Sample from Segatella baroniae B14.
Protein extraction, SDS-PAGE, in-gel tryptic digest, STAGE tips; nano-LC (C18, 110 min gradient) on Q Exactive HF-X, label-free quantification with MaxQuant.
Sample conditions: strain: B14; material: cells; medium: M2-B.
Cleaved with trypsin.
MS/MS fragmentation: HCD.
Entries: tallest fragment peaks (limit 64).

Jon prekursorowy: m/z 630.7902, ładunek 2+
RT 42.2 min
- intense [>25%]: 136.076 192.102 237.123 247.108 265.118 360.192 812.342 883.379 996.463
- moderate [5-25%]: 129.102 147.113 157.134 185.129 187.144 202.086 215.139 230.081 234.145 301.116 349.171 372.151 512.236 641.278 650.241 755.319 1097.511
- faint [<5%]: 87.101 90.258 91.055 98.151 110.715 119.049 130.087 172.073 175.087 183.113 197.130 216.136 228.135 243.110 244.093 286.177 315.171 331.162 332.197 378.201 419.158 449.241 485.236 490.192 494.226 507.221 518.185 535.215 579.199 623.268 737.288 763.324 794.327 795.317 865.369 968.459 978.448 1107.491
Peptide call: YTIAGNEYDSK [99%]
Modifications: none | Molecular formula: C55H81N13O21 | Calculated mass: 1259.5670 Da | Mass error: -0.9 ppm | Intensity explained: 84% | Bond coverage: 10 of 10 | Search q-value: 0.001 | Protein match: Outer membrane protein (PBR_0330, D8DXY1) | Observed mass: 1259.566 Da | Stretches of unproven order: none
Marked peaks: 129.102 [y1-H2O+] | 130.087 [y1-NH3+] | 136.076 [Y immonium] | 147.113 [y1+] | 157.134 [int(IA-CO)] | 172.073 [int(GN)] | 185.129 [int(IA)] | 187.144 [int(TI-CO)] | 197.130 [int(TI-H2O)] | 215.139 [int(TI)] | 216.136 [y2-H2O+] | 234.145 [y2+] | 237.123 [a2+] | 243.110 [int(AGN)] | 244.093 [int(NE)] | 247.108 [b2-H2O+] | 265.118 [b2+] | 286.177 [int(TIA)] | 301.116 [int(GNE)] | 331.162 [y3-H2O+] | 349.171 [y3+] | 360.192 [b3-H2O+] | 372.151 [int(AGNE)] | 378.201 [b3+] | 449.241 [b4+] | 494.226 [y4-H2O+] | 512.236 [y4+] | 623.268 [y5-H2O+] | 641.278 [y5+] | 755.319 [y6+] | 794.327 [y7-H2O+] | 795.317 [y7-NH3+] | 812.342 [y7+] | 865.369 [y8-H2O+] | 883.379 [y8+] | 978.448 [y9-H2O+] | 996.463 [y9+] | 1097.511 [y10+]